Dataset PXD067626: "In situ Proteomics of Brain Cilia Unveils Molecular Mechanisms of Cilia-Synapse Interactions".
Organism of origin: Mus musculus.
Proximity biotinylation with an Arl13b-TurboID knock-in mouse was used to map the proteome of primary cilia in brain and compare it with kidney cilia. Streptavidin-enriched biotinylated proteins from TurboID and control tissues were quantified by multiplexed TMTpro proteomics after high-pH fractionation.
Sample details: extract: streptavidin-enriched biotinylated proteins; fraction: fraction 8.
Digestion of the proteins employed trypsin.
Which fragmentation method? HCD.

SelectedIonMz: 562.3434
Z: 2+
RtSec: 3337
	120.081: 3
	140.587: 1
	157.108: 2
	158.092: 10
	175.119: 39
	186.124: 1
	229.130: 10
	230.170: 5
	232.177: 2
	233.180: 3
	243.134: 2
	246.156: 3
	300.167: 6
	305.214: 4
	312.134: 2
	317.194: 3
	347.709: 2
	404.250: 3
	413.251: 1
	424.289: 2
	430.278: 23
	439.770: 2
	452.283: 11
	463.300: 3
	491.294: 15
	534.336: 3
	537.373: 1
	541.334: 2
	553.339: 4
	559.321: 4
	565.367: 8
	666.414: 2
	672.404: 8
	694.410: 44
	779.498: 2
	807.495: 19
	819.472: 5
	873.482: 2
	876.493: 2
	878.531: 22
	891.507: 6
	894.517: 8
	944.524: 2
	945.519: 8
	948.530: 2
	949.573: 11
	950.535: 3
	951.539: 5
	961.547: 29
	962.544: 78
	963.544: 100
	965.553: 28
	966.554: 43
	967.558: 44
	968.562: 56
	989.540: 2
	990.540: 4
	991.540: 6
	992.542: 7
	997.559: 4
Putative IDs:
1) [+304.2071]-FIEIAAR 99%
Modified residues: a TMTpro tag on the N-terminus; Mass error: +0.1 ppm; Intensity explained: 33%; Backbone bonds with an ion: 6 of 6; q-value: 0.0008; Source protein: Heterogeneous nuclear ribonucleoprotein U (Hnrnpu, Q8VEK3); Protein positions: 542-548; Observed mass: 1122.672 Da
Assignments:
120.081 → immonium F
157.108 → y1-H2O
158.092 → y1-NH3
175.119 → y1
229.130 → y2-NH3
246.156 → y2
300.167 → y3-NH3
305.214 → whole tag
317.194 → y3
413.251 → y4-NH3
424.289 → a1
430.278 → y4
452.283 → b1
537.373 → a2
553.339 → precursor-H2O++
559.321 → y5
565.367 → b2
666.414 → a3
672.404 → y6
694.410 → b3
779.498 → a4
807.495 → b4
878.531 → b5
949.573 → b6